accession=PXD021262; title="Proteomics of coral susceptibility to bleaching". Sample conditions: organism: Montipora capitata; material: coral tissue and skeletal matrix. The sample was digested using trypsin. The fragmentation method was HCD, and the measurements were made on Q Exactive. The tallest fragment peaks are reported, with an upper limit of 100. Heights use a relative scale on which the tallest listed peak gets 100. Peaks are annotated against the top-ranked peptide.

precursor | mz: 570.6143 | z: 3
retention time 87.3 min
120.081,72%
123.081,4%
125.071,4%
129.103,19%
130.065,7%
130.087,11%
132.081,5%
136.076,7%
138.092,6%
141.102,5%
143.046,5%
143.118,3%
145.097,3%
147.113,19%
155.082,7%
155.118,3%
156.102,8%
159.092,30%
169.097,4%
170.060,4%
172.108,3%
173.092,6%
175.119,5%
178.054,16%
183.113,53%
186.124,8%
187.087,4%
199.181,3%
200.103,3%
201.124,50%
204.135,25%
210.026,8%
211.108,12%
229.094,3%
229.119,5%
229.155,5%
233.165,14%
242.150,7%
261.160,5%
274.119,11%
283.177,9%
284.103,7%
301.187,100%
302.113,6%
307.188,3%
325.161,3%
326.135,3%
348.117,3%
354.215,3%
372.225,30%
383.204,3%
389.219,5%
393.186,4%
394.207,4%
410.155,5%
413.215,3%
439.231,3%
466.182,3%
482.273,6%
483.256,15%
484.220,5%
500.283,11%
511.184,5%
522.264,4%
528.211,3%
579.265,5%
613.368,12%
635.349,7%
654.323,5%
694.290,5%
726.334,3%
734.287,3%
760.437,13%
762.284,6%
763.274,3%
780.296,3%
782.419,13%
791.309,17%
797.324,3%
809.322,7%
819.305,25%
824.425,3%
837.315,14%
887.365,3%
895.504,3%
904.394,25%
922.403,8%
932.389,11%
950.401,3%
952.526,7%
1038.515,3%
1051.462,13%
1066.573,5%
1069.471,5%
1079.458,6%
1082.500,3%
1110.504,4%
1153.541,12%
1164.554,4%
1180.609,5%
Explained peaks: no ion series assigned
Proposed sequence: unknown
Observed mass: 1708.821 Da